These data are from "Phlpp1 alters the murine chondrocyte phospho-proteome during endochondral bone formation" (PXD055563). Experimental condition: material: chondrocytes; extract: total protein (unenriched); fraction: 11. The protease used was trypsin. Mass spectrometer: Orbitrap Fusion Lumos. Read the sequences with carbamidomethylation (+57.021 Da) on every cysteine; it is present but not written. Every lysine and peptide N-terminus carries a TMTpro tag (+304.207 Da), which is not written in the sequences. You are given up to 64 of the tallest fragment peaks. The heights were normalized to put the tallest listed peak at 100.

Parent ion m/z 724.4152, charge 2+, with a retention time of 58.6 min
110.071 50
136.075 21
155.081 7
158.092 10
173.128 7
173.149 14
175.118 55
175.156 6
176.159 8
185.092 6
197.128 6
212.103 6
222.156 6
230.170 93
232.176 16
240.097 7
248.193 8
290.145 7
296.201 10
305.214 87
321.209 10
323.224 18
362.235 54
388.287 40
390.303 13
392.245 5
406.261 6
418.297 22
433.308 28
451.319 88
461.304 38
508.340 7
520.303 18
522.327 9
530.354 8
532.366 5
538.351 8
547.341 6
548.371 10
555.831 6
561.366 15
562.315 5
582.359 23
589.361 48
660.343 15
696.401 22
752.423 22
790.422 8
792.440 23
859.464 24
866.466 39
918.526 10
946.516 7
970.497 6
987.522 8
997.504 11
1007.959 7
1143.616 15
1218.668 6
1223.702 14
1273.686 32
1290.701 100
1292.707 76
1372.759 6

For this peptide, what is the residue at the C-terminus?
K, that is, lysine.

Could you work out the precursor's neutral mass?
Subtract 1.00728 from the m/z and multiply the result by 2: 1446.816 Da.

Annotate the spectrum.
136.075 is imm(Y), 305.214 is whole tag, 362.235 is b1, 433.308 is a2, 451.319 is y1, 461.304 is b2, 561.366 is a3, 582.359 is y2, 589.361 is b3, 696.401 is y3, 752.423 is b4, 859.464 is y4, 866.466 is b5, 970.497 is y5-NH3, 987.522 is y5, 997.504 is b6

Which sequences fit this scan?
GVQYNMK
Est. probability: 99%

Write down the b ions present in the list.
b1, b2, b3, b4, b5 and b6.

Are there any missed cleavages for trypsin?
No.

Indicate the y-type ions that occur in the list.
y1, y2, y3, y4 and y5.

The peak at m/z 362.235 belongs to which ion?
The peak at m/z 362.235 is b1: the first residue (G), charge 1+.